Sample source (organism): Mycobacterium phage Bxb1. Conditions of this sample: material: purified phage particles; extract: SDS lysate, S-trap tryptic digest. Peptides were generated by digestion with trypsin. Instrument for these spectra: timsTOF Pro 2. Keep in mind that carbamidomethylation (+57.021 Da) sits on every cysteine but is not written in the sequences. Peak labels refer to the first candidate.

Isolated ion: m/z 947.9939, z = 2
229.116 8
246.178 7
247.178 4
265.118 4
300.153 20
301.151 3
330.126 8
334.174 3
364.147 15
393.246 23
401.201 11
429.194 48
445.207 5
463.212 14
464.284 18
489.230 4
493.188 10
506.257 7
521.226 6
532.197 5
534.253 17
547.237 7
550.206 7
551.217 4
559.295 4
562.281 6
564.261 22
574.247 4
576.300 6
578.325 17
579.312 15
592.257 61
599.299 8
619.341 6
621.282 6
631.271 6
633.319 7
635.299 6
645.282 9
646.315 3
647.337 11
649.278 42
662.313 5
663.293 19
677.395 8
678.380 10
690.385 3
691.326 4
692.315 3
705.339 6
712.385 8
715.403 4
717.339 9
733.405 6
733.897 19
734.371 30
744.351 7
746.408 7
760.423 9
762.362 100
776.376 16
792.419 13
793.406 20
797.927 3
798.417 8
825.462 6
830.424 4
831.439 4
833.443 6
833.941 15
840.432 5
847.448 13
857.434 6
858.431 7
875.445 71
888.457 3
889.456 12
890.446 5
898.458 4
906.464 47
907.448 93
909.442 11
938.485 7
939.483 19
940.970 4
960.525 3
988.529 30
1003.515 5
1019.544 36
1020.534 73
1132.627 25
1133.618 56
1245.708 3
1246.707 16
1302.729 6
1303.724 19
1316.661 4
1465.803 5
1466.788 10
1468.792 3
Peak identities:
m/z 246.18: y2
m/z 393.25: y3
m/z 464.28: y4
m/z 579.31: y5
m/z 678.38: y6
m/z 793.41: y7
m/z 907.45: y8
m/z 1020.53: y9
m/z 1133.62: y10
m/z 1246.71: y11
m/z 1303.72: y12
m/z 1466.79: y13
m/z 733.90: y13 2+
m/z 798.42: y14 2+
m/z 833.94: y15 2+
m/z 898.46: y16 2+
m/z 229.12: b2
m/z 300.15: b3
m/z 429.19: b4
m/z 592.26: b5
m/z 649.28: b6
m/z 762.36: b7
m/z 875.45: b8
m/z 988.53: b9
m/z 1316.66: b12
m/z 562.28: y5-NH3
m/z 776.38: y7-NH3
m/z 1003.52: y9-NH3
m/z 574.25: b5-H2O
m/z 631.27: b6-H2O
m/z 744.35: b7-H2O
m/z 857.43: b8-H2O
m/z 401.20: a4
m/z 564.26: a5
m/z 621.28: a6
m/z 734.37: a7
m/z 847.45: a8
m/z 939.48: precursor-NH3 2+
m/z 330.13: int EAE
m/z 334.17: int YGL
m/z 364.15: int AEY
m/z 493.19: int EAEY
m/z 858.43: b8-H2O isotope
What it could be:
  VEAEYGLLINDVN[Deamidated]AFVK | 95%
Elemental formula: C87H135N19O28
Explained intensity: 68%
From protein: Major capsid protein (14, Q9B0A7)
Species: Mycobacterium phage
Observed mass: 1893.973 Da
Order not shown by the fragments: V16-K17